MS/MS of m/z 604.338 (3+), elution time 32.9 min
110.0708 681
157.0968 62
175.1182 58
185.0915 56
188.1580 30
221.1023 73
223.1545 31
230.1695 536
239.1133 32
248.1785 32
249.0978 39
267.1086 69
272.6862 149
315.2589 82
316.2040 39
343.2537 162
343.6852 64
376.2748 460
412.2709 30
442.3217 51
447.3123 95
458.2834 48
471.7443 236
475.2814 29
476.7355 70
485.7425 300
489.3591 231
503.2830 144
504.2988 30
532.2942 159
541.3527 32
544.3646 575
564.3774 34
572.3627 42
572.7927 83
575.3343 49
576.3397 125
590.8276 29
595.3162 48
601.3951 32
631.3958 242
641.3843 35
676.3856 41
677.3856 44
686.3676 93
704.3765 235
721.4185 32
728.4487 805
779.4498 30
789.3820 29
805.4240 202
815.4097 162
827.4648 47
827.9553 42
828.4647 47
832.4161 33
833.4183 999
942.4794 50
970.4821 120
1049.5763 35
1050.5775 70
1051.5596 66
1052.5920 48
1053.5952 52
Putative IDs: {"[+229.1629]-SNTATEHIPSPAK[+229.1629]": "confident"}
Modified residues: a TMT 6/10/11-plex tag on the N-terminus and a TMT 6/10/11-plex tag on K13; Chemical formula: C73[13C]8H133N19[15N]2O25; Calculated mass: 1809.9991 Da; Matched intensity: 73%; Bond coverage: 9 of 12; From protein: Hydroxymethylglutaryl-CoA synthase, cytoplasmic (Hmgcs1, Q8JZK9); Protein positions: 486-498; Protein's organism: Mus musculus; Neutral mass: 1809.992 Da; Cleavage: one end was not made by the enzyme; Order not fixed by the main ion series: S1-T3, A4-T5
Ions assigned: 110.0708 imm H | 157.0968 int. PS-CO | 185.0915 int. PS | 230.1695 intact tag | 239.1133 int. EH-CO | 249.0978 int. EH-H2O | 267.1086 int. EH | 272.6862 y3++ | 316.2040 y4++ | 376.2748 y1+ | 447.3123 y2+ | 476.7355 b7-H2O++ | 485.7425 b7++ | 504.2988 a3+ | 532.2942 b3+ | 544.3646 y3+ | 631.3958 y4+ | 676.3856 a5+ | 686.3676 b5-H2O+ | 704.3765 b5+ | 728.4487 y5+ | 805.4240 a6+ | 815.4097 b6-H2O+ | 833.4183 b6+ | 942.4794 a7+ | 970.4821 b7+

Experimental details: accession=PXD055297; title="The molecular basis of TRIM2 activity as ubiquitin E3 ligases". Organisms in this study: Homo sapiens and Mus musculus. The sample: method: TMT isobaric labelling, high pH reversed-phase fractionation, nanoLC-MS/MS DDA; fraction: fraction 10. The peptides result from digestion with trypsin. Precursor fragmentation: HCD.